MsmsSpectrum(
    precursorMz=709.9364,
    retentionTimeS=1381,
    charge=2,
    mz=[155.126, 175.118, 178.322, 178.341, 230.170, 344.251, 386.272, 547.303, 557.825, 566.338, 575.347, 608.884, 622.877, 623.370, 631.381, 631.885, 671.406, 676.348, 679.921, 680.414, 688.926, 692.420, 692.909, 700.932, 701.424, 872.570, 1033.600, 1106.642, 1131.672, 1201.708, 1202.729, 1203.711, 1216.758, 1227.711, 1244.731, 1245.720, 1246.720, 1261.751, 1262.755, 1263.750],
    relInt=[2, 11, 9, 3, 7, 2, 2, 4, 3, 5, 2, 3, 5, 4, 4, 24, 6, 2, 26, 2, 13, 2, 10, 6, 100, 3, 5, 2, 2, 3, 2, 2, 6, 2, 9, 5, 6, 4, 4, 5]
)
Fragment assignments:
ion	m/z
y1	175.12
tag ion	230.17
b1	386.27
y4	547.30
b5-NH3++	557.83
b5++	566.34
b6++	622.88
y5	676.35
precursor-H2O++	700.93
precursor-NH3++	701.42
b3	872.57
y6	1033.60
b5	1131.67
b6-NH3	1227.71
Putative IDs:
1. (tmt)-RK(tmt)EMQLR: 0.95
Mods: a TMT 6/10/11-plex tag on the N-terminus and a TMT 6/10/11-plex tag on K2
Formula: C55[13C]8H113N17[15N]2O15S
Theoretical neutral mass: 1417.8593 Da
Error: -0.8 ppm
Matched intensity: 49%
Bonds covered: 5 of 6
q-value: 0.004
From protein: Splicing factor, proline- and glutamine-rich (SFPQ, P23246)
Organism: Homo sapiens
Neutral mass: 1417.858 Da
Residues the ladder does not order: M4-Q5

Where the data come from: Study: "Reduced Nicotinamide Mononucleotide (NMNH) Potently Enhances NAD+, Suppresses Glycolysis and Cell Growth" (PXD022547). Organism(s): Homo sapiens. Digested with trypsin. Recorded with HCD fragmentation (instrument: Orbitrap Fusion Lumos).